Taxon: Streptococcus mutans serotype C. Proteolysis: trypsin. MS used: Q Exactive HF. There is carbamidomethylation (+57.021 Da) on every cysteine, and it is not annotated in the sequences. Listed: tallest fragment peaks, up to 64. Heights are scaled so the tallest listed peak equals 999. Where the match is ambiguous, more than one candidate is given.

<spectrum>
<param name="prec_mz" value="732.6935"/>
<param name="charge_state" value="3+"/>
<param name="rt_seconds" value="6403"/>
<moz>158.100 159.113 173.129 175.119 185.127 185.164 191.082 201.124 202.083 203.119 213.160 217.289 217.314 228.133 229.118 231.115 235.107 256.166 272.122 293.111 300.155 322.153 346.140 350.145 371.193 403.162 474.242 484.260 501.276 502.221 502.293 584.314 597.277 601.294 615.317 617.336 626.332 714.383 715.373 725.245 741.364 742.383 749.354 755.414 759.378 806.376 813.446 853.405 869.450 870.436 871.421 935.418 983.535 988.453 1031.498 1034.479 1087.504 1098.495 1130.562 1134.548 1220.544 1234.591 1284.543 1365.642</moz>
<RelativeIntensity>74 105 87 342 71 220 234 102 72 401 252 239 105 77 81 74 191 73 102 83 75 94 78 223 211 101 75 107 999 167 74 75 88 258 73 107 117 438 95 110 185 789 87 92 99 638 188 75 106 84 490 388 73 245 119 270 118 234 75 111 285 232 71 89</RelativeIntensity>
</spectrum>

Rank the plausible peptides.
MVDGVVLVVDAYEGTM(ox)PQTR
Assignment confidence: very strong

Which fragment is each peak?
175.12 is y1+, 203.12 is a2+, 231.12 is b2+, 256.17 is internal GVV, 272.12 is internal VDG, 346.14 is b3+, 371.19 is internal VDGV, 403.16 is b4+, 501.28 is y4+, 584.31 is y5-CH4SO+, 601.29 is b6+, 714.38 is b7+, 742.38 is y7-CH4SO+, 749.35 is y6+, 806.38 is y7+, 813.45 is b8+, 871.42 is y8-CH4SO+, 935.42 is y8+, 1034.48 is y9-CH4SO+, 1220.54 is y11-CH4SO+, 1284.54 is y11+

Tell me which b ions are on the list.
b2, b3, b4, b6, b7 and b8.

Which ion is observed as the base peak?
Ion y4+ is the peak at m/z 501.276: the last 4 residues (PQTR), charge 1+.